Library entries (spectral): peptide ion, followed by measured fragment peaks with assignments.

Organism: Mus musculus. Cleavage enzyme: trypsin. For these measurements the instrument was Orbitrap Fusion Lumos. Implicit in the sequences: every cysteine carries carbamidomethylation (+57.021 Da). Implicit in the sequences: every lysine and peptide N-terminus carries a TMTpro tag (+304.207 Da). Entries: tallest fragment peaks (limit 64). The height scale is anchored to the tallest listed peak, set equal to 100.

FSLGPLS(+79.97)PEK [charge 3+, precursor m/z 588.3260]
110.071 | 6.4; 111.080 | 4.2; 120.081 | 20.6 [F immonium];
121.101 | 4.4; 123.080 | 13.5; 136.076 | 9.5;
139.075 | 5.6; 139.086 | 5.5; 152.056 | 6.3;
153.091 | 3.9; 155.081 | 4.0 [int GP]; 167.081 | 9.7;
169.086 | 8.7; 175.119 | 6.0; 183.149 | 5.1;
188.071 | 6.3; 199.107 | 6.5; 230.170 | 15.7;
280.165 | 8.5; 296.124 | 6.2; 305.214 | 20.5 [intact tag];
323.224 | 5.1; 339.211 | 23.0 [y_3++]; 362.235 | 6.2;
373.721 | 27.5 [y_4-H3PO4++]; 376.251 | 5.9; 388.287 | 12.2;
390.304 | 4.7; 404.282 | 3.5; 418.298 | 12.1;
424.287 | 6.8 [a_1]; 430.263 | 3.5 [y_5-H3PO4++]; 447.324 | 7.5;
451.319 | 62.9 [y_1]; 452.282 | 19.0 [b_1]; 475.319 | 29.8;
478.789 | 6.3 [y_6-H3PO4++]; 489.335 | 4.9; 507.300 | 5.4 [y_7-H3PO4++];
517.366 | 13.9; 521.303 | 9.4 [b_2-H2O]; 534.283 | 11.6;
539.314 | 47.3 [b_2]; 560.408 | 9.4; 562.352 | 9.2 [y_2-H2O];
580.362 | 35.2 [y_2]; 624.403 | 13.6 [a_3]; 634.387 | 7.3 [b_3-H2O];
652.398 | 25.3 [b_3]; 675.403 | 7.8; 677.414 | 28.7 [y_3];
697.346 | 4.6; 708.416 | 4.3; 709.419 | 100.0 [b_4];
746.435 | 10.6 [y_4-H3PO4]; 756.419 | 5.8; 774.430 | 13.4;
859.520 | 17.5 [y_5-H3PO4]; 891.559 | 3.6 [a_6]; 919.556 | 3.7 [b_6];
988.578 | 9.9 [b_7-H3PO4]; 1013.591 | 4.9 [y_7-H3PO4]; 1057.637 | 10.7;
1509.871 | 5.9
Est. probability: 0.99

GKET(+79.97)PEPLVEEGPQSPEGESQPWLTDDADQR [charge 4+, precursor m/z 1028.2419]
115.086 | 5.9; 138.055 | 7.5; 148.854 | 9.5;
148.864 | 15.1; 148.883 | 9.8; 148.885 | 9.2;
152.056 | 7.7; 175.119 | 15.9 [y_1]; 199.108 | 9.2 [int PE-CO];
216.098 | 6.4 [int QS]; 217.082 | 5.9 [int ES]; 226.118 | 11.9 [int PQ];
227.102 | 21.1 [int PE]; 230.170 | 14.4; 256.144 | 15.5 [int PW-CO];
283.140 | 6.5 [int GPQ]; 284.124 | 12.6 [int EGP]; 284.139 | 19.6 [int PW];
286.151 | 8.3 [y_2-NH3]; 295.140 | 7.0 [int PQS-H2O]; 296.124 | 8.6;
303.177 | 85.3 [y_2]; 305.214 | 10.4 [intact tag]; 313.151 | 10.7 [int PQS];
323.225 | 6.9; 385.172 | 5.8; 388.288 | 6.8;
413.167 | 18.9 [int EEGP]; 451.320 | 27.8; 462.294 | 5.9 [b_3++];
489.241 | 19.7 [y_4]; 500.198 | 7.3 [int PEGES]; 508.341 | 15.5;
604.268 | 23.3 [y_5]; 610.247 | 6.9; 628.259 | 6.6 [int PEGESQ];
678.446 | 6.0; 719.295 | 8.3 [y_6]; 756.920 | 6.1;
790.425 | 6.2; 820.343 | 42.1 [y_7]; 923.581 | 7.8 [b_3];
933.427 | 28.7 [y_8]; 1006.618 | 99.8 [b_4-H3PO4]; 1036.560 | 6.0;
1119.506 | 9.4 [y_9]; 1216.558 | 100.0 [y_10]; 1232.713 | 29.7 [b_6-H3PO4];
1250.724 | 17.0; 1327.590 | 8.5 [y_11-NH3]; 1329.765 | 8.2 [b_7-H3PO4];
1330.690 | 43.1 [b_6]; 1414.854 | 14.1; 1431.647 | 11.8 [y_12];
1442.849 | 37.6 [b_8-H3PO4]; 1540.827 | 19.5 [b_8]; 1541.920 | 20.1 [b_9-H3PO4];
1639.896 | 20.4 [b_9]; 1670.961 | 16.0 [b_10-H3PO4]; 1768.936 | 8.9 [b_10];
1843.801 | 13.7 [y_16]; 1857.027 | 10.9 [b_12-H3PO4]; 1955.001 | 10.8 [b_12];
2151.155 | 6.3
Est. probability: 0.99